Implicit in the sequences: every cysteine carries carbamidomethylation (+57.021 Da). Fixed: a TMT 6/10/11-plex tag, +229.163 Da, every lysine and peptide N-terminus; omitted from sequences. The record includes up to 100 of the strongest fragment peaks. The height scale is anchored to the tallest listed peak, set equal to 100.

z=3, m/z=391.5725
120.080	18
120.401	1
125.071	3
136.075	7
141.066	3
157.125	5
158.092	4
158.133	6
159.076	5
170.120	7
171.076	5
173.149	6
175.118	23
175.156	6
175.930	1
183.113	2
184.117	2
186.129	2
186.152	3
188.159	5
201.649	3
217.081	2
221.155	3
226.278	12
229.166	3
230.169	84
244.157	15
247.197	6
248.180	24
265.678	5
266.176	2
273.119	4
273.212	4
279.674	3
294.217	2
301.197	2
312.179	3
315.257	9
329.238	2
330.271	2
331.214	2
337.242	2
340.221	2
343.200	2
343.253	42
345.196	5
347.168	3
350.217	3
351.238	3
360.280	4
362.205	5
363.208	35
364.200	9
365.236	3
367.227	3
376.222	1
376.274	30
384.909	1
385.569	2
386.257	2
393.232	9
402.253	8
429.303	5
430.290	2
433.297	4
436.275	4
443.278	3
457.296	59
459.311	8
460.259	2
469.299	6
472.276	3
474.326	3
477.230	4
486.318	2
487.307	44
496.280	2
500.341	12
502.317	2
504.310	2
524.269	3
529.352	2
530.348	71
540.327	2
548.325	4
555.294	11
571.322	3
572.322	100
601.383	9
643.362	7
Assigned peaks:
m/z 572.322: b3
m/z 230.169: tag ion
m/z 530.348: y3
m/z 457.296: b2
m/z 343.253: b1
m/z 376.274: y1
m/z 555.294: b3-NH3
m/z 315.257: a1
m/z 601.383: y4
m/z 459.311: y2
m/z 643.362: b4
m/z 429.303: a2
m/z 265.678: y3 2+
m/z 221.155: y2-H2O 2+
m/z 301.197: y4 2+
m/z 385.569: precursor-H2O 3+
Match: LNDAAT[Dehydrated]K
Confidence in the match: 90%
Molecular formula: C46[13C]8H91N11[15N]2O15 | Calculated monoisotopic mass: 1171.6967 Da | Matched intensity: 52% | Backbone bonds with an ion: 6 of 6 | Organism: Homo sapiens | Observed mass: 1171.696 Da | Residues whose order the peaks leave open: none

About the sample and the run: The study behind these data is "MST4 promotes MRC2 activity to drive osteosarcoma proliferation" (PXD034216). In terms of species, the sample is from Homo sapiens. The sample: strain: SaOS-2; material: osteosarcoma cells; tmt mix: MST4 overexpression and empty vector control, three replicates each. Proteolytic enzyme: trypsin. The measurements used Orbitrap Fusion as the mass spectrometer and HCD for fragmentation.